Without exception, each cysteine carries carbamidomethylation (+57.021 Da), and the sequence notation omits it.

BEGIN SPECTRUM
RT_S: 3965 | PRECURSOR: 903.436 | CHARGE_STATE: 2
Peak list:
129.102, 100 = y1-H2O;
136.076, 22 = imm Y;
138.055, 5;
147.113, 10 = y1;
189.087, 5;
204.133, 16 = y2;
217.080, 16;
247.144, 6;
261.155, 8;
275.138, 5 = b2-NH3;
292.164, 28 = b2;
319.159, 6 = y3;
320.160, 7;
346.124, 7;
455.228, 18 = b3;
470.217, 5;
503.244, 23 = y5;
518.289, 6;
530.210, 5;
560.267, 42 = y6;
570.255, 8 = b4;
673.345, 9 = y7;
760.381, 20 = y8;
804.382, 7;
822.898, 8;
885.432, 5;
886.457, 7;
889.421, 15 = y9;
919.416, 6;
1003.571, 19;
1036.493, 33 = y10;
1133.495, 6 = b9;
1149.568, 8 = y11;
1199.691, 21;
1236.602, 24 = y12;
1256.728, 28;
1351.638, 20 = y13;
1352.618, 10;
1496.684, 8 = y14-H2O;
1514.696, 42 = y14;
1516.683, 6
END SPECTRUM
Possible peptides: {"YKYDSLFESLGPSDGK": 0.99}
Monoisotopic mass: 1804.8519 Da | Matched intensity: 71% | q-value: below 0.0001 | Protein match: Achaete scute target 1 (A0A7M7QZ20) | Residues: 447-462 | Species: Nasonia vitripennis | Observed mass: 1804.857 Da | Order not shown by the fragments: Y1-K2, P12-S13
Probable co-eluting peptide: SEETTGPVTSLALSAVNK, charge 2, m/z 902.47; its peaks: 217.080: b2 | 261.155: y2 | 346.124: b3 | 518.289: y5 | 1003.571: y10 | 1199.691: y12

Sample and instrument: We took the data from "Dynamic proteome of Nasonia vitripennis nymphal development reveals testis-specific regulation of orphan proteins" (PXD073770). The sample is from Nasonia vitripennis. Enzymatic digestion was performed using trypsin. Instrument used: Q Exactive HF.